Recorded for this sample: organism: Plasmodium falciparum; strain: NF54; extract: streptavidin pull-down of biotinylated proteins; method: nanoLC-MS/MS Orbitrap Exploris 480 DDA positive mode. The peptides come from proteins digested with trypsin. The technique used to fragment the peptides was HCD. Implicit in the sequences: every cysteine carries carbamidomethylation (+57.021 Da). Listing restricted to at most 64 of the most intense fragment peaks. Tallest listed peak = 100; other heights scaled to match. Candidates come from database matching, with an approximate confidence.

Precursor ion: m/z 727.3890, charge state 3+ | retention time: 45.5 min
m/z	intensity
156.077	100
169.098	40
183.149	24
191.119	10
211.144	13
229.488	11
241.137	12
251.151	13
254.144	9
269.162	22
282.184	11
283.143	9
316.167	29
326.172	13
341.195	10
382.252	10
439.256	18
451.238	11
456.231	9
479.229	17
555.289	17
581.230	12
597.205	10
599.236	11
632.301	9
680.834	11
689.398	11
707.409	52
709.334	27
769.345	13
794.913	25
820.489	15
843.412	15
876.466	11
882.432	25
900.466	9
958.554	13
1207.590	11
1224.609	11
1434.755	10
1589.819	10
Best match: IPAFYPEYEIHLPIDILH
How sure: secure
Elemental formula: C107H154N22O27; Precursor error: +4.5 ppm; Observed mass: 2179.145 Da; Order taken from the database: I1-P2, P6-H11, P13-D15
Identified fragments: 156.077 [y(1)+], 169.098 [PA internal], 183.149 [a(2)+], 211.144 [b(2)+], 251.151 [y(2)-H2O+], 269.162 [y(2)+], 282.184 [b(3)+], 316.167 [PAF internal], 326.172 [PID internal], 382.252 [y(3)+], 439.256 [LPID internal], 479.229 [PAFY internal], 680.834 [b(11)++], 689.398 [y(6)-H2O+], 707.409 [y(6)+], 794.913 [y(13)++], 820.489 [y(7)+], 876.466 [y(14)++]